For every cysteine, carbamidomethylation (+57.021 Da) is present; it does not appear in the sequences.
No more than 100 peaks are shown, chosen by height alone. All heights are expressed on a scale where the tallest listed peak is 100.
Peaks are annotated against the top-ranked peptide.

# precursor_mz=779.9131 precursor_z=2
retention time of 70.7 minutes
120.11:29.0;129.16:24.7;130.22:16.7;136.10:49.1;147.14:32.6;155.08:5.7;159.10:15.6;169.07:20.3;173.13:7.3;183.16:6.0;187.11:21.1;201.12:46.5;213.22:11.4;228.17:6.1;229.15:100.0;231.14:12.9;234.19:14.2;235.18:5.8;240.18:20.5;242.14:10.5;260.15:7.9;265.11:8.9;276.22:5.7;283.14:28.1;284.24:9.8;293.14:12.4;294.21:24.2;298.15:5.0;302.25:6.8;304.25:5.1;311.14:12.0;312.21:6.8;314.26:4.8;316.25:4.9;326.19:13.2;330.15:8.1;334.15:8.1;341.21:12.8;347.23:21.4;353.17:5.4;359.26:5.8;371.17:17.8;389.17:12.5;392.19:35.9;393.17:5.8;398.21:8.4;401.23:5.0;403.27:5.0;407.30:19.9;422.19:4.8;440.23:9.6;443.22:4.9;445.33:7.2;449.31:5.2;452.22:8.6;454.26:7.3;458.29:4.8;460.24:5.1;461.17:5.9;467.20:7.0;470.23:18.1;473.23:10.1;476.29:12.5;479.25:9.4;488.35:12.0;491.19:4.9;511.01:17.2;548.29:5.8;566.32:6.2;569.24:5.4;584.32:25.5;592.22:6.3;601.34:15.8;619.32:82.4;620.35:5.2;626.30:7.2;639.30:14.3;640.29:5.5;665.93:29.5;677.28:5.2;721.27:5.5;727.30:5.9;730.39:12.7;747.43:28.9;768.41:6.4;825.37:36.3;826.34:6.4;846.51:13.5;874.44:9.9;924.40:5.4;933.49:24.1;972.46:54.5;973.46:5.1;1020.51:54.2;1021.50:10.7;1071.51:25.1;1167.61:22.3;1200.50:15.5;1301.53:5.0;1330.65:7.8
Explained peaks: 147.14 y1, 294.21 y2, 407.30 y3, 619.32 y5, 747.43 y6, 846.51 y7, 933.49 y8, 1020.51 y9, 511.01 y9^2, 1167.61 y10, 584.32 y10^2, 1330.65 y11, 665.93 y11^2, 229.15 b2, 392.19 b3, 626.30 b5, 129.16 y1-18, 276.22 y2-18, 389.17 y3-18, 601.34 y5-18, 201.12 a2, 730.39 y6-17 or y12^2, 120.11 F immonium, 136.10 Y immonium, 393.17 b3+i, 620.35 y5+i, 1021.50 y9+i
Assignment: VEYFSSVKPDLFK
Match confidence: almost certain, 99%
Formula: C75H111N15O21; Calculated monoisotopic mass: 1557.8079 Da; Precursor error: +2.4 ppm; Intensity explained: 49%; Bonds covered: 10 of 12

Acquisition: Sample source (organism): Salmonella phage SPN3US. Sample conditions: material: cells; medium: M9CA medium with glucose. Enzyme used for proteolysis: trypsin. For these measurements the instrument was Orbitrap Fusion Lumos. The fragment scans are low resolution (about ±0.5 m/z).